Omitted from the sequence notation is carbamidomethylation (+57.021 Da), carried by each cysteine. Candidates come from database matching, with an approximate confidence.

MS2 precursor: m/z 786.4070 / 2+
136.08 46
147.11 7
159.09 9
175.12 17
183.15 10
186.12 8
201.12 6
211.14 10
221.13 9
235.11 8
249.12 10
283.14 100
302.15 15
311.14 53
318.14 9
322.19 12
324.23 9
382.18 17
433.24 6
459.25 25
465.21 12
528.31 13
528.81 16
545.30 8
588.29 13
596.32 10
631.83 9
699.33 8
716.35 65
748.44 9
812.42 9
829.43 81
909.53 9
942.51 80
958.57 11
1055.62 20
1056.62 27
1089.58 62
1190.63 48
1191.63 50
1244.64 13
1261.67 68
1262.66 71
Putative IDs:
  FYATFLIQEHFR: near certain, 99%
Precursor mass error: +3.9 ppm
Intensity explained: 80%
Bonds covered: 10 of 11
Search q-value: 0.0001
Protein match: Voltage-dependent L-type calcium channel subunit alpha-1S (Cacna1s, Q02789)
Taxon: Mus musculus
Measured neutral mass: 1570.799 Da
Interpreted peaks: 136.08 [imm. Y] | 175.12 [y1+] | 221.13 [int. TF-CO] | 235.11 [int. YA] | 249.12 [int. TF] | 283.14 [a2+] | 311.14 [b2+] | 322.19 [y2+] | 382.18 [b3+] | 433.24 [int. ATFL] | 459.25 [y3+] | 465.21 [b4-H2O+] | 545.30 [y8++] | 588.29 [y4+] | 716.35 [y5+] | 829.43 [y6+] | 942.51 [y7+] | 1089.58 [y8+] | 1190.63 [y9+] | 1191.63 [y9+ isotope] | 1244.64 [y10-NH3+] | 1261.67 [y10+] | 1262.66 [y10+ isotope]

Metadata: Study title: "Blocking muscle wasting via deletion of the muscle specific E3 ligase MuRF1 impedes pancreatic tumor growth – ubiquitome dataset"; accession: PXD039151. Species sampled: Mus musculus. Sample details: material: tibialis anterior muscle (pooled); extract: diGly (K-ε-GG) ubiquitin remnant peptide enrichment. Peptides were produced with trypsin as the protease. Fragment spectra were generated by HCD and measured on Orbitrap Fusion Lumos.